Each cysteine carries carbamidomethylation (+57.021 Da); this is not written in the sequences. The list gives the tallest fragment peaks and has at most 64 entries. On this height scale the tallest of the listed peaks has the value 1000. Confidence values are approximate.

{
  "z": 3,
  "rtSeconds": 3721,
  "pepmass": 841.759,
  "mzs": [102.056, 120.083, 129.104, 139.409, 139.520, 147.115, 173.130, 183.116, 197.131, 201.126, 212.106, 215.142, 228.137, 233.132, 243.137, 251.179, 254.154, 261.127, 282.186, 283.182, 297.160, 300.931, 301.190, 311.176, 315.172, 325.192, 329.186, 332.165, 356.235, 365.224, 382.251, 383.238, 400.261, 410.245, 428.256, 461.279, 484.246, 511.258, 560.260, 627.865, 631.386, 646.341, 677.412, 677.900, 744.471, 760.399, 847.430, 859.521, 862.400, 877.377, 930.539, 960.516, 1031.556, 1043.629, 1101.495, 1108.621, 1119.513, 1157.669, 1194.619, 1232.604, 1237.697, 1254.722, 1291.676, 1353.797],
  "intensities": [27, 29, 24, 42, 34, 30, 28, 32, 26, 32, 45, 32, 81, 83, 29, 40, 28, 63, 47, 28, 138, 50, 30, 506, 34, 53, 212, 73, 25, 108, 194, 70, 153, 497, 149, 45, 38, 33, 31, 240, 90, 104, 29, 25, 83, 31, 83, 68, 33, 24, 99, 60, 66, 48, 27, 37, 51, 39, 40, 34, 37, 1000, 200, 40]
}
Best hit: EQKNDFDLEIPYALSYLSYSK
Chance of being right: 99%
Alternatives: n/a
Molecular formula: C116H171N25O38; Theoretical neutral mass: 2522.2217 Da; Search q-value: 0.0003; From protein: Cytochrome bb' ubiquinol oxidase (Subunit I) (cydA, A0A1D2KF79); Taxon: Brochothrix thermosphacta; Order taken from the database: E1-D7, L8-E9, Y16-L17, S18-S20
Fragment annotation: 102.056 a1 | 120.083 Imm-F | 129.104 y1-H2O | 147.115 y1 | 484.246 y4 | 560.260 b9(2+) | 646.341 y11(2+) | 760.399 y6 | 847.430 y7 | 877.377 b7 | 960.516 y8 | 1031.556 y9 | 1101.495 b9-H2O | 1119.513 b9 | 1194.619 y10 | 1232.604 b10 | 1291.676 y11
Probably mixed in: GGLTVPNLADLGLSNIK (2+), giving 228.137 b3 | 329.186 b4 | 428.256 b5 | 461.279 y4 | 631.386 y6 | 744.471 y7 | 930.539 y9 | 1043.629 y10 | 1108.621 b12 | 1157.669 y11 | 1254.722 y12 | 1353.797 y13

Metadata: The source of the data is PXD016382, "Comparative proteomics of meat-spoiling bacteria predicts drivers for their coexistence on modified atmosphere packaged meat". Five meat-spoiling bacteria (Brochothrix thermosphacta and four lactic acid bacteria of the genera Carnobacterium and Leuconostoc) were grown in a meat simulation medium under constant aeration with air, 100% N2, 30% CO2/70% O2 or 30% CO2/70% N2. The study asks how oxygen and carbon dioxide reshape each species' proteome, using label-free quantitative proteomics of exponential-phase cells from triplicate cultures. Conditions of this sample: material: bacterial cells; medium: meat simulation medium; time: exponential growth phase. The peptides come from proteins digested with trypsin. Instrument = Q Exactive HF-X; fragmentation = HCD.